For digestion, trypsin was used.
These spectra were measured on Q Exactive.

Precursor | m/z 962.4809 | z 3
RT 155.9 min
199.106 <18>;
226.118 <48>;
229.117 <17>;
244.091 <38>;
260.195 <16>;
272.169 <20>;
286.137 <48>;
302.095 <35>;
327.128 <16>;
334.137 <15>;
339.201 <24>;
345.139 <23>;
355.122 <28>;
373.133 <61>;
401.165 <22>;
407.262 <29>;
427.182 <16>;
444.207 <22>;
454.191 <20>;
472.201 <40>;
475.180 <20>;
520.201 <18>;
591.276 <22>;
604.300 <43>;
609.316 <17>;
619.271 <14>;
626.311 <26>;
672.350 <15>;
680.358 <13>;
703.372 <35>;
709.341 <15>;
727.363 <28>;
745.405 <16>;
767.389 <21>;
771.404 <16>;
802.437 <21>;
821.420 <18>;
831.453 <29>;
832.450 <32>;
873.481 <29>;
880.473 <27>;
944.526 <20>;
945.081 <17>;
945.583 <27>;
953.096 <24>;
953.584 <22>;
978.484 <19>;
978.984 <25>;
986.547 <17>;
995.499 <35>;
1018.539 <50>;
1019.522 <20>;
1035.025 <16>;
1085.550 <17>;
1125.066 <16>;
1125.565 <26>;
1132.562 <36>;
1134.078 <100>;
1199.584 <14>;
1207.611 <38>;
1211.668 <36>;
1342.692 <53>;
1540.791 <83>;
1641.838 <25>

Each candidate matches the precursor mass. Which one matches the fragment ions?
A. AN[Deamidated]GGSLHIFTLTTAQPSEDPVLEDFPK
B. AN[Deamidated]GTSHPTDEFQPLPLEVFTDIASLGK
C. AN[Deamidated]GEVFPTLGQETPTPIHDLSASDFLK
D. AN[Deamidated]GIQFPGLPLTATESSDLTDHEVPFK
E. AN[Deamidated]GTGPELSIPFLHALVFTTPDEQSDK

Selected: C, AN[Deamidated]GEVFPTLGQETPTPIHDLSASDFLK.

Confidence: 0.95
Annotation: 199.106 [internal-PT] | 229.117 [internal-EV] | 244.091 [b3] | 260.195 [y2] | 286.137 [internal-GEV] | 302.095 [internal-N[Deamidated]GE] | 345.139 [a4] | 355.122 [b4-H2O] | 373.133 [b4] | 401.165 [internal-N[Deamidated]GEV] | 407.262 [y3] | 444.207 [a5] | 454.191 [b5-H2O] | 472.201 [b5] | 591.276 [a6] | 609.316 [y5] | 619.271 [b6] | 626.311 [internal-PTLGQE] | 680.358 [y6] | 767.389 [y7] | 821.420 [y15++] | 880.473 [y8] | 978.484 [y18++] | 978.984 [y18++ isotope] | 995.499 [y9] | 1035.025 [y19++] | 1085.550 [y20++] | 1125.066 [y21-H2O++] | 1125.565 [y21-NH3++] | 1132.562 [y10] | 1134.078 [y21++] | 1207.611 [y22++] | 1342.692 [y12] | 1540.791 [y14] | 1641.838 [y15]